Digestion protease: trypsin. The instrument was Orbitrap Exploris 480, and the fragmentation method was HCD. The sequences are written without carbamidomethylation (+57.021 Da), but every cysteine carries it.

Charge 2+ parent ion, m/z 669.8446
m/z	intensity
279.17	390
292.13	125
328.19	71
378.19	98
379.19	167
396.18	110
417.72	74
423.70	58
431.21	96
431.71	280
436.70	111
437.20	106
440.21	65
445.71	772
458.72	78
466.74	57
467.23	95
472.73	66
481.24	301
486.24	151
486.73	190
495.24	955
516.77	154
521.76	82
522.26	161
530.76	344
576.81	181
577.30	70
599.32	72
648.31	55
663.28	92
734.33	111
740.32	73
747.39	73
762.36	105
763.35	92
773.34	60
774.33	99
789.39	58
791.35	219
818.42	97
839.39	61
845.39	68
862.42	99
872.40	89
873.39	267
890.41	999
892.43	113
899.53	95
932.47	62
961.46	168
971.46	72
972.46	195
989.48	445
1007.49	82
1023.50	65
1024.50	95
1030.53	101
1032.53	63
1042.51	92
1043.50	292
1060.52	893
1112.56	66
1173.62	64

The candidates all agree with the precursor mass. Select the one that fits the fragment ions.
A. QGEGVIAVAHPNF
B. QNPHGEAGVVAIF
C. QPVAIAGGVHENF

The answer is B, QNPHGEAGVVAIF. Compare the matched b and y ions: 3 for A, 11 for B and 1 for C.

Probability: 0.99
Marked peaks: 279.17 is y2+; 396.18 is b8++; 436.70 is b9-H2O++; 437.20 is b9-NH3++; 445.71 is b9++; 486.24 is b10-H2O++; 486.73 is b10-NH3++; 495.24 is b10++; 521.76 is b11-H2O++; 530.76 is b11++; 663.28 is b6+; 734.33 is b7+; 763.35 is a8+; 773.34 is b8-H2O+; 791.35 is b8+; 862.42 is a9+; 872.40 is b9-H2O+; 873.39 is b9-NH3+; 890.41 is b9+; 972.46 is b10-NH3+; 989.48 is b10+; 1032.53 is a11+; 1042.51 is b11-H2O+; 1043.50 is b11-NH3+; 1060.52 is b11+